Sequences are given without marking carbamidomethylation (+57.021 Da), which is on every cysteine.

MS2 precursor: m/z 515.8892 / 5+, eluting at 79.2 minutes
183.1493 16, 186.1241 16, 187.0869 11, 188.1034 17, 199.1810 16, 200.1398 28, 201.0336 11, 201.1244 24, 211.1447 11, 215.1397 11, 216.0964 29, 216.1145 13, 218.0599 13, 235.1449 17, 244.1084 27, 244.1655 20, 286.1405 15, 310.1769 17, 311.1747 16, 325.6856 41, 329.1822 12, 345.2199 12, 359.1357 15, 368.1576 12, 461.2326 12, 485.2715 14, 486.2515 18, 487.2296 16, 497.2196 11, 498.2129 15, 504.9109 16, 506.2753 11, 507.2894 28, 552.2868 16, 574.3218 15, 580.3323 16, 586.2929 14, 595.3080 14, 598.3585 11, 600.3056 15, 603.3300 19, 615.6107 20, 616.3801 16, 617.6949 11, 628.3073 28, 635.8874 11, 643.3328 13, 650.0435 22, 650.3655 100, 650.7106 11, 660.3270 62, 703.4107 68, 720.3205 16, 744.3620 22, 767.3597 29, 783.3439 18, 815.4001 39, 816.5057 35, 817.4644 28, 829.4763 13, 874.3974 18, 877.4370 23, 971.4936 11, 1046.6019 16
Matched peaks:
| m/z | ion |
|---|---|
| 244.1655 | y2 +PK |
| 650.3655 | y6 |
| 325.6856 | y6++ |
| 1046.6019 | y10 |
| 617.6949 | y17+++ |
| 650.0435 | y18+++ +P |
| 628.3073 | b5 |
| 497.2196 | b4-H2O |
Rank 1: FTEHIPLALQNHKPVSIPTHAPK
Certainty: uncertain, 60%

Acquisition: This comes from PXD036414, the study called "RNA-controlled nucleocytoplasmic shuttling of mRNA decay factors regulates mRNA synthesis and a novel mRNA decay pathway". Organism: Saccharomyces cerevisiae. enzyme=trypsin. Mass spectrometer Q Exactive, fragmentation HCD.